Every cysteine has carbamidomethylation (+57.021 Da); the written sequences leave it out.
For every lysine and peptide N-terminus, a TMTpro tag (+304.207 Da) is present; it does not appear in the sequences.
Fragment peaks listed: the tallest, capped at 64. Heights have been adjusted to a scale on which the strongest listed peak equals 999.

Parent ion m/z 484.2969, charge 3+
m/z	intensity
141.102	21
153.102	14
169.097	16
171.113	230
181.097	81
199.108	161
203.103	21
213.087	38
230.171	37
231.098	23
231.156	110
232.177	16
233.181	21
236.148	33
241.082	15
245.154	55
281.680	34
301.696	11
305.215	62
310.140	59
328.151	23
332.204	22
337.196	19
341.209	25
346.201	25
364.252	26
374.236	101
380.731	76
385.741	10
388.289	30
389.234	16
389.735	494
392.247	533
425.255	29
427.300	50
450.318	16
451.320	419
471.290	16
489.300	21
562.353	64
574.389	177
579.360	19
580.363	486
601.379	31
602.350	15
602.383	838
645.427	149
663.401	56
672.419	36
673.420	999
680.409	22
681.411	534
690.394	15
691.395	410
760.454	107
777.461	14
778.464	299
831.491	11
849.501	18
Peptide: SPLAPTEK, probability 0.99
Chemical formula: C53[13C]14H113N11[15N]4O19
Intensity explained: 84%
Precursor neutral mass: 1449.869 Da
Assigned peaks:
int AP-CO	141.102
int AP	169.097
int PT-CO	171.113
int PT-H2O	181.097
int PT	199.108
int TE-CO	203.103
int TE-H2O	213.087
int TE	231.098
y2-H2O++	281.680
whole tag	305.215
int PTE-H2O	310.140
int PTE	328.151
y3-H2O++	332.204
y3++	341.209
a1	364.252
y4-H2O++	380.731
y4++	389.735
b1	392.247
y5++	425.255
y1	451.320
b2-H2O	471.290
b2	489.300
y2-H2O	562.353
a3	574.389
y2	580.363
b3	602.383
a4	645.427
y3-H2O	663.401
b4	673.420
y3	681.411
y4-H2O	760.454
y4	778.464
y5-H2O	831.491
y5	849.501

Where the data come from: In terms of species, the sample is from Mus musculus. Sample conditions: extract: streptavidin-enriched biotinylated proteins; fraction: fraction 6. Digestion enzyme: trypsin. The method of fragmentation was HCD.